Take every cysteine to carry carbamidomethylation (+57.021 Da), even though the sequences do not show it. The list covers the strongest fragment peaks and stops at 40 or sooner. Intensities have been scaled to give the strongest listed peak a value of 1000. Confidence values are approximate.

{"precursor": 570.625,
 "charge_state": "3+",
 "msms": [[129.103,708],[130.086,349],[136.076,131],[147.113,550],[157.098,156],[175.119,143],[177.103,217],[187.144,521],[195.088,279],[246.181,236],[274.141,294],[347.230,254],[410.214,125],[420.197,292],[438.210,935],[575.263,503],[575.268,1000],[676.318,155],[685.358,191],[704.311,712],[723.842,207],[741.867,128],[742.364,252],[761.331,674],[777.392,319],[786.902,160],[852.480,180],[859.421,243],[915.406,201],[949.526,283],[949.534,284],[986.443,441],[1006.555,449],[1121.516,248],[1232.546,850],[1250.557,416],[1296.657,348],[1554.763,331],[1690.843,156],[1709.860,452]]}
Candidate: HGATAHEGPGAYTITVK
ID confidence: confident, 99%
Modified residues: none
Explained intensity: 73%
Annotated peaks:
y1-H2O: 129.10
y1-NH3: 130.09
immonium Y: 136.08
y1: 147.11
b2: 195.09
y2: 246.18
y3: 347.23
a5: 410.21
b5-H2O: 420.20
b5: 438.21
b12++: 575.26
b6: 575.27
a7: 676.32
b7: 704.31
b15-H2O++: 723.84
b8: 761.33
y16++: 786.90
y8: 852.48
b10: 915.41
y9: 949.53
b11: 986.44
y10: 1006.56
b13-H2O: 1232.55
b13: 1250.56
precursor: 1709.86

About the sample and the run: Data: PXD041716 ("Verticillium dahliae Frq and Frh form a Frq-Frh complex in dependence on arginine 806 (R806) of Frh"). Taxonomy: Verticillium dahliae JR2. Sample conditions: strain: JR2; material: mycelium; medium: simulated xylem medium; time: 2 days; extract: GFP pull-down eluate. The peptides come from proteins digested with trypsin. What were the spectra measured on? Q Exactive HF. Where isotope peaks gave a fragment's charge, it was converted to its singly charged m/z.